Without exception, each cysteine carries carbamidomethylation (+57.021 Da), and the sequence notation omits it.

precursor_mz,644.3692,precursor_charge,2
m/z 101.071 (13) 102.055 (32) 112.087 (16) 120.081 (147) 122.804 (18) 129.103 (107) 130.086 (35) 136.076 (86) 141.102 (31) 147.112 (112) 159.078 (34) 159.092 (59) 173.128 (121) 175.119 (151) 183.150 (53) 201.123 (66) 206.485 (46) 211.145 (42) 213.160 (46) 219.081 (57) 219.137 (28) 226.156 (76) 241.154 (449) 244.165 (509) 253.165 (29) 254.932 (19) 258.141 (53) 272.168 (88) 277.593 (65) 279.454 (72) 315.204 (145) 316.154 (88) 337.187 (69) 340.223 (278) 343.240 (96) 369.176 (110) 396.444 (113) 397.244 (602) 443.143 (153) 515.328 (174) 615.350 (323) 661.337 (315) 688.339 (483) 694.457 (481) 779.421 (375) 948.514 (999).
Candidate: [Formyl]-IVVGLYGNTVPK - 0.90
PTMs: formylation on the N-terminus | Precursor mass error: +0.3 ppm | Explained intensity: 51% | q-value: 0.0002 | Source protein: Peptidyl-prolyl cis-trans isomerase (CHLRE_06g284900v5, A8J282)
Ion assignments:
129.103: y1-H2O
130.086: y1-NH3
136.076: Imm-Y
147.112: y1
173.128: internal-TV-CO
201.123: internal-TV
213.160: a2
226.156: y2-H2O
241.154: b2
244.165: y2
340.223: b3
397.244: b4
615.350: y6
948.514: y9

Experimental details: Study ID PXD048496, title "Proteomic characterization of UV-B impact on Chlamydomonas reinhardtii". The biological source of the sample is Chlamydomonas reinhardtii. The proteins underwent trypsin digestion. Acquired on Q Exactive HF.